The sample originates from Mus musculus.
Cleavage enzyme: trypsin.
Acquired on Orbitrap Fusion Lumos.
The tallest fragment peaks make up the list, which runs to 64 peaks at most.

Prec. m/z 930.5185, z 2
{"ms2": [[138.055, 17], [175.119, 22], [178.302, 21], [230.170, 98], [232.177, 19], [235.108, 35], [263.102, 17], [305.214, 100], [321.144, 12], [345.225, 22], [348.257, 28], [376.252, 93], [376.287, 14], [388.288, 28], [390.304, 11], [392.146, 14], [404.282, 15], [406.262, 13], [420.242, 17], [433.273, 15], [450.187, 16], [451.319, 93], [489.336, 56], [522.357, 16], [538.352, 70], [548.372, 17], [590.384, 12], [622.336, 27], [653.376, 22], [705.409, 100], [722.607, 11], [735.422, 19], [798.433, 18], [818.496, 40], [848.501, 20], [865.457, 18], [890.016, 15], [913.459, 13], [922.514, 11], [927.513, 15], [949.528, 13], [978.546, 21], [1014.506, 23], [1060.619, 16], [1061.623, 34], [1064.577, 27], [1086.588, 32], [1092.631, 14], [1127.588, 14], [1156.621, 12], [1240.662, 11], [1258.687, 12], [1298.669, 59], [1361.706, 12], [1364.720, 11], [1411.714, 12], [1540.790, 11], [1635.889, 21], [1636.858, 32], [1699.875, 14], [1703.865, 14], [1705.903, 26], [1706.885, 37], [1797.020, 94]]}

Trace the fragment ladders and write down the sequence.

For the precursor at m/z 930.5185 in charge state 2+, the neutral mass is 1859.022 Da.

Here is the y series, read from the C-terminus and starting from water plus a proton (19.018):
y1 451.319: +432.301 = K(+304.21)
y2 538.352: +87.033 = S
y3 653.376: +115.024 = D
Delta mass, final y ion to intact peptide (MH+): 1206.65 = a stretch that the mass alone does not identify

The b series goes from the N-terminus, and its starting value is a proton (1.007):
b1 376.252: +375.245 = A with the terminal +304.21
b2 489.336: +113.084 = L/I
b3 590.384: +101.048 = T
b4 705.409: +115.025 = D
b5 818.496: +113.087 = L/I
b7 1060.619: +242.123 = a gap (could be E + L/I, in either order)

Between the cleavages of b 1060.619 and y 653.376, by the precursor mass: 147.04 = M(+15.99)

From these steps alone: [TMTpro]-ALTDL[242.123 Da]M[Oxidation]DSK[TMTpro]. I and L are not distinguished.

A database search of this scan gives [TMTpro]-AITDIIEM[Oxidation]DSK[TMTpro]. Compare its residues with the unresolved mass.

242.123: IE, 242.127 by calculation
Its calculated mass is 1859.021 Da, and the precursor gives 1859.022.

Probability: 99%
Labelled peaks: 705.409 (b4), 305.214 (cleaved tag), 376.252 (b1), 451.319 (y1), 538.352 (y2), 489.336 (b2), 818.496 (b5), 348.257 (a1), 653.376 (y3), 978.546 (y6-CH4SO), 865.457 (y5-CH4SO), 1060.619 (b7), 590.384 (b3), 1258.687 (b9-CH4SO)